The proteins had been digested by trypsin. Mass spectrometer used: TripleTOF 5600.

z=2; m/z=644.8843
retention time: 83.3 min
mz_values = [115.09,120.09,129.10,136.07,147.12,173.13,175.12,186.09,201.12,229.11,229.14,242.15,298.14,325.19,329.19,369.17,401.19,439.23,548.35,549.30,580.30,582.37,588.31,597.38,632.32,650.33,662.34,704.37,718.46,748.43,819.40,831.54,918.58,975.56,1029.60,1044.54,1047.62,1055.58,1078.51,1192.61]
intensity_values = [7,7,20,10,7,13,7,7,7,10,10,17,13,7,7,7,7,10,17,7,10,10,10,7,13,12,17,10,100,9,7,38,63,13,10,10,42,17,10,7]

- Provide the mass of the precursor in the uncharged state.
  In daltons, 1287.754, from (m/z − 1.00728) × 2.

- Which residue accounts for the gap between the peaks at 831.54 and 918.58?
  The observed gap, 87.04, agrees with the residue mass of serine (S), 87.03.

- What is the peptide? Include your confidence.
  AAVESIGLILFR
Confidence: very high

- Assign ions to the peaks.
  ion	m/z
y6	718.46
y8	918.58
y9	1047.62
y7	831.54
y4	548.35
b3	242.15
y9-H2O	1029.60
a2	115.09
y1	175.12

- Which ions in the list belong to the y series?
  y1, y4, y6, y7, y8 and y9.

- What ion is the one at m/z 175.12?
  The peak at m/z 175.12 comes from y1, that is, the last residue (R), charge 1+.